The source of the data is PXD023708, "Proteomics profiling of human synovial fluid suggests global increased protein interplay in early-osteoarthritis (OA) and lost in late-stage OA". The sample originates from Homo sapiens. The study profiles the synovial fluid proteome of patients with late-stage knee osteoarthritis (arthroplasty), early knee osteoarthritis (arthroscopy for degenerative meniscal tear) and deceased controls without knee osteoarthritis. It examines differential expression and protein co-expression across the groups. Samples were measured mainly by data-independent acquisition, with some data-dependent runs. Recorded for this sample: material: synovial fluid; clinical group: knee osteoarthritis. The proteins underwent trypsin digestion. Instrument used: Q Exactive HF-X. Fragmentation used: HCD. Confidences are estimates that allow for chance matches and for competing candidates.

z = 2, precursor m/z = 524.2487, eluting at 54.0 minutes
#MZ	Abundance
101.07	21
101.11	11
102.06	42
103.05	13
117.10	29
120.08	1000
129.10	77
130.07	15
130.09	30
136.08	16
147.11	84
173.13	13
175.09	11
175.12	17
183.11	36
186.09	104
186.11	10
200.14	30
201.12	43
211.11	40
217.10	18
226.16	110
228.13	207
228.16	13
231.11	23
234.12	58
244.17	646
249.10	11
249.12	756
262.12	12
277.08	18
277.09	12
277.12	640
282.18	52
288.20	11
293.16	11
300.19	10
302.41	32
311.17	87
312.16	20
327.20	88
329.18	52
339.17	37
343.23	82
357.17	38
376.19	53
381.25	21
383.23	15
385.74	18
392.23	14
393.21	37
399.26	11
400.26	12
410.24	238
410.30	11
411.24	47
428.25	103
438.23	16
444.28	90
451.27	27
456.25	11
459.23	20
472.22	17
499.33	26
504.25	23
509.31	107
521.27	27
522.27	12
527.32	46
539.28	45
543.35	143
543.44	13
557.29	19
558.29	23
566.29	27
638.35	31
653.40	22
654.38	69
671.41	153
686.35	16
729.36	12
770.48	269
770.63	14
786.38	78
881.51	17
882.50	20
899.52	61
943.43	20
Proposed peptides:
* NFGYDLYR (toss-up)
Precursor neutral mass: 1046.483 Da
Matched peaks: imm(F) at 120.08 | y6 at 786.38 | a2 at 234.12 | y4 at 566.29 | y3 at 451.27 | y1 at 175.12 | imm(Y) at 136.08 | b2 at 262.12 | y5 at 729.36